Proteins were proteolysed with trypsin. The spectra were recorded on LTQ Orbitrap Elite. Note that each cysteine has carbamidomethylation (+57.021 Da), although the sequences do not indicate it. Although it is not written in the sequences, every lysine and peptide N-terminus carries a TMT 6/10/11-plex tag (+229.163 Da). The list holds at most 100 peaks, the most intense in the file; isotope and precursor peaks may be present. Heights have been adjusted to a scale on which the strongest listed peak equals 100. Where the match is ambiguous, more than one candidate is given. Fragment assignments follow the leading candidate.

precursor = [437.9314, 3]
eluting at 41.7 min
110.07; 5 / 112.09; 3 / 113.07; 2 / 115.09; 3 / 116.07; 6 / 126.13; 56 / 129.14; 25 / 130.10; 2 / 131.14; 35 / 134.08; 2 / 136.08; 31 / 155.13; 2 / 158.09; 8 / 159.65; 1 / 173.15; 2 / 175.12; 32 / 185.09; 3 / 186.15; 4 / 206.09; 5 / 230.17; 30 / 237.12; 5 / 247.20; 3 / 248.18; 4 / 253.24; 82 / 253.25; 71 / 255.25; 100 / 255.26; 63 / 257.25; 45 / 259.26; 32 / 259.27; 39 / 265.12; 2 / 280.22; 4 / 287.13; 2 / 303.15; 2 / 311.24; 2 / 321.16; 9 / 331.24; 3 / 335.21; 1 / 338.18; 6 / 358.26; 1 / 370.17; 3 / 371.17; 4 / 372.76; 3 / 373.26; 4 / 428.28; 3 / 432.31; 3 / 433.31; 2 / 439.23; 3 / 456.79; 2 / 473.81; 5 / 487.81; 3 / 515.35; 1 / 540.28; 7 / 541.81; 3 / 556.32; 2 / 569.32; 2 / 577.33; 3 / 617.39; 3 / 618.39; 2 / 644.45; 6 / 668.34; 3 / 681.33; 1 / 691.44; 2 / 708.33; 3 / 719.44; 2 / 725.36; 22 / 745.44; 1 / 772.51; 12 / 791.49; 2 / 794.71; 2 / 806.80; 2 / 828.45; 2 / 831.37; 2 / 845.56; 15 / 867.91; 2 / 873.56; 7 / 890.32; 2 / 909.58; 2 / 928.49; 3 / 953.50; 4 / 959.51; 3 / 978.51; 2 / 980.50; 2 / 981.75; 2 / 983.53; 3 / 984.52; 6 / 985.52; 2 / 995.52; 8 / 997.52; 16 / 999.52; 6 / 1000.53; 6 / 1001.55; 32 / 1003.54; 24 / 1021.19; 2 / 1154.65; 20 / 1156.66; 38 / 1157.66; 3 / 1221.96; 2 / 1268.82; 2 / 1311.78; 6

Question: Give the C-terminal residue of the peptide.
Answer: R, that is, arginine.

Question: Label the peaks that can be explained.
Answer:
* 126.13 = reporter ion
* 131.14 = reporter ion
* 175.12 = y1
* 136.08 = imm(Y)
* 230.17 = intact tag
* 129.14 = reporter ion
* 725.36 = y6
* 845.56 = a4
* 772.51 = b3
* 321.16 = y2-17
* 158.09 = y1-17
* 873.56 = b4
* 540.28 = y4
* 644.45 = b2
* 338.18 = y2
* 1311.78 = precursor
* 112.09 = imm(R-17)
* 708.33 = y6-17
* 668.34 = y5
* 428.28 = b4-18^2
* 487.81 = b5^2

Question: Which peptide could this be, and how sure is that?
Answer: KGQTTYR
Certainty: 0.99
Runners-up: n/a

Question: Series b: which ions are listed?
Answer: b2, b3, b4 and b5.